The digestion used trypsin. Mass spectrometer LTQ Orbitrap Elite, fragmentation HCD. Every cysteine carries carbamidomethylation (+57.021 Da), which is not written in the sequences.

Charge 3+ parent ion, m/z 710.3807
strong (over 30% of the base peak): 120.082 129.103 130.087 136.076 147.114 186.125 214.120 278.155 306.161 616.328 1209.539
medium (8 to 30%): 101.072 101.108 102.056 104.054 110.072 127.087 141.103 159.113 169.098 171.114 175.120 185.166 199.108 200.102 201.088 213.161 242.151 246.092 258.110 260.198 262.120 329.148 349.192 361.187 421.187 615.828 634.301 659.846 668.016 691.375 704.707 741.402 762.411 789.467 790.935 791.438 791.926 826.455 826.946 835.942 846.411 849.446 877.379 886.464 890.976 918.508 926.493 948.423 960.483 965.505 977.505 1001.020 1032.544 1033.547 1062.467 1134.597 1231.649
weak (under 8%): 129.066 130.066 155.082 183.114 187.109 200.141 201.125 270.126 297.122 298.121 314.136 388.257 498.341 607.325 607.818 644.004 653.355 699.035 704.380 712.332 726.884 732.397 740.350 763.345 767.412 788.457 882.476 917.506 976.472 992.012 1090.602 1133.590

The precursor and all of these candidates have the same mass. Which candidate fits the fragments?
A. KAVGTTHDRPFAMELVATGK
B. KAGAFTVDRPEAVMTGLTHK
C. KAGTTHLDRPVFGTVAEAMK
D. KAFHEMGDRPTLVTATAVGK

The answer is C, KAGTTHLDRPVFGTVAEAMK.

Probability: 99%
Peak assignments:
- 101.108: a1
- 102.056: immonium E
- 104.054: immonium M
- 110.072: immonium H
- 120.082: immonium F
- 129.103: y1-H2O
- 130.087: y1-NH3
- 147.114: y1
- 183.114: b2-NH3
- 200.141: b2
- 278.155: y2
- 349.192: y3
- 644.004: y18+++
- 653.355: y12++
- 704.380: prec-H2O+++
- 704.707: prec-NH3+++
- 732.397: b14-H2O++
- 741.402: b14++
- 767.412: y14++
- 790.935: b15++
- 791.438: b15++ 13C
- 826.455: b16++
- 835.942: y15++
- 886.464: y16++
- 890.976: b17++
- 926.493: b18++
- 965.505: y18++
- 992.012: b19++
- 1001.020: y19++
Another precursor seems to contribute: AGAELQSATSAAVSR [z=2] - b2 129.066, y1 175.120, b3 200.102, b4 329.148, y7 691.375, y8 762.411, y9 849.446, y10 977.505